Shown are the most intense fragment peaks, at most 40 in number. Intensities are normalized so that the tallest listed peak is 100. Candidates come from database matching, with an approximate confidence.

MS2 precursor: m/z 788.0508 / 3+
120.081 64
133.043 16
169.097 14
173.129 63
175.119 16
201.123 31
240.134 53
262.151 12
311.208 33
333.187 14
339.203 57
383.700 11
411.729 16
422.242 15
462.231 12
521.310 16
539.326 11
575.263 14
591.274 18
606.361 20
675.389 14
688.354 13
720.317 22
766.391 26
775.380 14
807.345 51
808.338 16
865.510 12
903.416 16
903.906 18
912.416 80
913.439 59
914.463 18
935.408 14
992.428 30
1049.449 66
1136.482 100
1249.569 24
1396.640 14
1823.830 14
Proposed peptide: TVPAAVPGIC(+57.02)FLSGGQSEEEASR
Conf.: 99%
Molecular formula: C100H160N28O36S | Precursor mass error: +1.5 ppm | Backbone bonds with an ion: 15 of 22 | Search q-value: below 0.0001 | Measured neutral mass: 2361.131 Da
Identified fragments:
y1: 175.119
y2: 262.151
y3: 333.187
y4: 462.231
y5: 591.274
y6: 720.317
y7: 807.345
y8: 935.408
y9: 992.428
y10: 1049.449
y11: 1136.482
y12: 1249.569
y13: 1396.640
y17: 1823.830
y17 2+: 912.416
b2: 201.123
y17-H2O 2+: 903.416
y17-NH3 2+: 903.906
b5-H2O: 422.242
b6-H2O: 521.310
b8-H2O: 675.389
a2: 173.129
int. PA: 169.097
int. PAA: 240.134
int. VPAA: 339.203
int. PGIC(+57.02)F: 575.263
int. PGIC(+57.02)FL: 688.354
imm(F): 120.081
imm(C(cam)): 133.043

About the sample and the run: Source species: Scophthalmus maximus. The sample: material: liver lipid droplets; time: 48 hours post-injection; treatment: PBS injection (control). The protein sample was treated with trypsin for digestion. Acquisition details: instrument Q Exactive HF, fragmentation HCD.